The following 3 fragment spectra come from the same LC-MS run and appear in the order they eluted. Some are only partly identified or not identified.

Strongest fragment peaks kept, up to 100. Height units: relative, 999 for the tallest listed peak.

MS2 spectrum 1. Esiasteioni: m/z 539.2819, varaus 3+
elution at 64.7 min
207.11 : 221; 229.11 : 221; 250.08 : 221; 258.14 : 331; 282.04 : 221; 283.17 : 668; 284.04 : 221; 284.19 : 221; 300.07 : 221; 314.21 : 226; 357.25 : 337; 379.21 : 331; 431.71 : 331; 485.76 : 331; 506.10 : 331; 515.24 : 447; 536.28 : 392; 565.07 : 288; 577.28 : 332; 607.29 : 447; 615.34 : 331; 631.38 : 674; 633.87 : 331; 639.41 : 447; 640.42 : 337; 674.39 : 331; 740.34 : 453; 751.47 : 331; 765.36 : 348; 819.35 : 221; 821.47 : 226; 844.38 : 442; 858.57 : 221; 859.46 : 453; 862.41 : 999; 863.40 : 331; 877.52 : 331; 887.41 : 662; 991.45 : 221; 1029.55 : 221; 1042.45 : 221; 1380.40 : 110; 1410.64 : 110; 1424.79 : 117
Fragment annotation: 607.29 [y5], 765.36 [y7 +GT], 862.41 [y8 +P], 431.71 [y8²⁺], 991.45 [y9 +E], 284.19 [b3 +GLL]
Best match: GLLLDLEPGTMDSVR
Certainty: 0.85
Molecular formula: C69H118N18O24S
Precursor error: -3.0 ppm
Bond coverage: 5 of 14
Observed mass: 1614.824 Da

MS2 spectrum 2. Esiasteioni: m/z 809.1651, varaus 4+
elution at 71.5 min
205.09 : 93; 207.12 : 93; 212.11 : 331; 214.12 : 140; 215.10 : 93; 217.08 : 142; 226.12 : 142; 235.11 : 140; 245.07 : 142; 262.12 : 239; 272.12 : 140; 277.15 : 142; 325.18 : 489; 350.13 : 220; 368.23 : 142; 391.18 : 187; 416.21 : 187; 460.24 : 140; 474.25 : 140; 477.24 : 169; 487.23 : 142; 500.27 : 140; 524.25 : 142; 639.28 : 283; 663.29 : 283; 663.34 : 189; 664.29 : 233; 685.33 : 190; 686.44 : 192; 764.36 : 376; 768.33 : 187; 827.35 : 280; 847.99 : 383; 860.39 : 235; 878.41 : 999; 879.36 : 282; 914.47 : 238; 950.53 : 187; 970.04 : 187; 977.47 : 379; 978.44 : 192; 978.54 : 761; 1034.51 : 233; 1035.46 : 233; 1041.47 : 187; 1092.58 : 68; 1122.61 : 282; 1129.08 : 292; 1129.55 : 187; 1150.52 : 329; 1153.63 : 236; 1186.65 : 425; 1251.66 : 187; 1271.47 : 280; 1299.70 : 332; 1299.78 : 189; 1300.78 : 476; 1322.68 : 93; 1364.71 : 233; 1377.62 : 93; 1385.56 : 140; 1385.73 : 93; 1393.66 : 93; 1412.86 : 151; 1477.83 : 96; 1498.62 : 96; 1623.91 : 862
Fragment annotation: 686.44 [y6], 1186.65 [y10], 1412.86 [y12 +IL], 1623.91 [y14 +PN], 847.99 [y15²⁺ +A], 978.54 [y18²⁺ +GGF], 1129.08 [y21²⁺ +GDE], 477.24 [b4], 764.36 [b7 +DAT], 878.41 [b8 +N], 977.47 [b9 +V], 1034.51 [b10 +G], 970.04 [y18-NH3²⁺], 860.39 [b8-H2O], 262.12 [internal GGF]
Best match: KYGQDATNVGDEGGFAPNILENKEALELLK
Certainty: 0.45
Competing matches: KYGQDATNVGDEGGFAPNILENKEALELIK, 0.45
Observed mass: 3232.631 Da

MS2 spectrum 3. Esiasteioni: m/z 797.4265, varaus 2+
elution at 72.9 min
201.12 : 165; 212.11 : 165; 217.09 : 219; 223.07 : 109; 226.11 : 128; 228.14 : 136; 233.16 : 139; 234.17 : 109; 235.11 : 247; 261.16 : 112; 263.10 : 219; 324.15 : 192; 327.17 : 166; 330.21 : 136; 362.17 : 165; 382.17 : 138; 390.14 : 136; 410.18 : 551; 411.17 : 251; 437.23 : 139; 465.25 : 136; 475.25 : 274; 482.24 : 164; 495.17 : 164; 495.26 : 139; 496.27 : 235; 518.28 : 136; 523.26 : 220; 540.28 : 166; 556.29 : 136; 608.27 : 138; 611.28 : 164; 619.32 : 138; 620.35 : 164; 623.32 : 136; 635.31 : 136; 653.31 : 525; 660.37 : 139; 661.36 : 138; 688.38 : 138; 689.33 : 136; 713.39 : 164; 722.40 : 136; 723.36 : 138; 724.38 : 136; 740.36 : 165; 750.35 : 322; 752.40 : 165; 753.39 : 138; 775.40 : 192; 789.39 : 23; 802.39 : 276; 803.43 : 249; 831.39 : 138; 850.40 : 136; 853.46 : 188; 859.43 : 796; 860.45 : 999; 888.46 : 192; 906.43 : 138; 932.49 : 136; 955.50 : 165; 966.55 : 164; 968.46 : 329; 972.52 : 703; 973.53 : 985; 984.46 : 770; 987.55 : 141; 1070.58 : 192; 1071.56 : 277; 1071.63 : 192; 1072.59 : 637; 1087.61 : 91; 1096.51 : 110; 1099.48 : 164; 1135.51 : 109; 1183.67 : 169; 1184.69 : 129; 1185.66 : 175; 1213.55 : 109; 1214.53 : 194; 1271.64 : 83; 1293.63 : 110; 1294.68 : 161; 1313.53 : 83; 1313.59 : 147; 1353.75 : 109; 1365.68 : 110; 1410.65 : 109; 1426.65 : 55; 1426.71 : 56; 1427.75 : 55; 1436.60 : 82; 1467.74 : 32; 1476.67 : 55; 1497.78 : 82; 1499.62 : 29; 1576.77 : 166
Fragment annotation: 688.38 [y8], 859.43 [y11 +GGG], 972.52 [y12 +I], 1184.69 [y14 +LV], 263.10 [b2 +FD], 410.18 [b3 +F], 523.26 [b4 +L], 955.50 [y12-NH3], 888.46 [b9-H2O], 235.11 [a2], 382.17 [a3]
Best match: FDFLVIGGGSGGLAGAR
Certainty: 0.90
Molecular formula: C72H112N20O21
Precursor error: +4.6 ppm
Bond coverage: 6 of 16
Observed mass: 1592.838 Da

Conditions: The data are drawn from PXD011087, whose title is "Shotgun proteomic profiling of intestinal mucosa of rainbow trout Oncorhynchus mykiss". The sample was obtained from Oncorhynchus mykiss. Conditions of this sample: material: posterior intestinal mucosa; treatment: mock exposure (sterile tryptic soya broth); time: 3 days post exposure; extract: FASP tryptic digest. The protease used was trypsin. Instrument | TripleTOF 5600.